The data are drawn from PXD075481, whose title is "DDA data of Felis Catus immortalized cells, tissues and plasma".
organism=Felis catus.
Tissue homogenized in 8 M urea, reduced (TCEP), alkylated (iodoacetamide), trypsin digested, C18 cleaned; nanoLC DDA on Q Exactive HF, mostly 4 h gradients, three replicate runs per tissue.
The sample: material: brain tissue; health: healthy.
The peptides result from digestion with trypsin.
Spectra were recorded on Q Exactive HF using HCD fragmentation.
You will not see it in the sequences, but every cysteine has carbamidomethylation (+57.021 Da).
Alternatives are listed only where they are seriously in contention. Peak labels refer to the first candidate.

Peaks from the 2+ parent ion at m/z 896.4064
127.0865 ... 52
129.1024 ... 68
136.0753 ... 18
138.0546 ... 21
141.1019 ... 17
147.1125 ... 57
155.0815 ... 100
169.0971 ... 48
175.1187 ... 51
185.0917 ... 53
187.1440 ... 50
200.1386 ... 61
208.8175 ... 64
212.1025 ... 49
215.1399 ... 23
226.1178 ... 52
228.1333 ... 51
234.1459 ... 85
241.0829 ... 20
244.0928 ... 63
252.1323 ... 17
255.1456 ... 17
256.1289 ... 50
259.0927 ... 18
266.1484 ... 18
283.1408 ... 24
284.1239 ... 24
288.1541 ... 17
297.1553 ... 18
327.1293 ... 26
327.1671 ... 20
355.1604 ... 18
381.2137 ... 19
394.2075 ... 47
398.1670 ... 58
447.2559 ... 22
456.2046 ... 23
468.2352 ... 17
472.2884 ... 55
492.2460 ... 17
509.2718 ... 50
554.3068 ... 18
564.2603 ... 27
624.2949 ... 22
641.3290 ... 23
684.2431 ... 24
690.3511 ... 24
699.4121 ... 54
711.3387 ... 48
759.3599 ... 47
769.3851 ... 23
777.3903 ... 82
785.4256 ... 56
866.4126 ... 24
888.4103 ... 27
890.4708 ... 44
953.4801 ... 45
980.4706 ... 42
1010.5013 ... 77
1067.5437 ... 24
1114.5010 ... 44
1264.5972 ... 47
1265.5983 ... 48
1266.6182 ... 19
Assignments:
147.1125: y1 +K
234.1459: y2 +S
381.2137: y3 +F
509.2718: y4 +Q
624.2949: y5 +D
866.4126: y7 +LE
980.4706: y8 +N
684.2431: b6
129.1024: y1-H2O
492.2460: y4-NH3
398.1670: b7-NH3++
155.0815: a2
284.1239: a3
Peptide matches:
#1 [Gln->pyro-Glu]-QAEENEKNLEDQFSK, 0.99
Mods: cyclisation to pyroglutamate on the N-terminus | Molecular formula: C75H114N20O31 | Monoisotopic mass: 1790.7959 Da | Explained intensity: 24% | Cleavages seen: 8 of 14 | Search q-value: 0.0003 | Taxon: Felis catus | Observed mass: 1790.798 Da | Residues whose order the peaks leave open: Q1-E6, L9-E10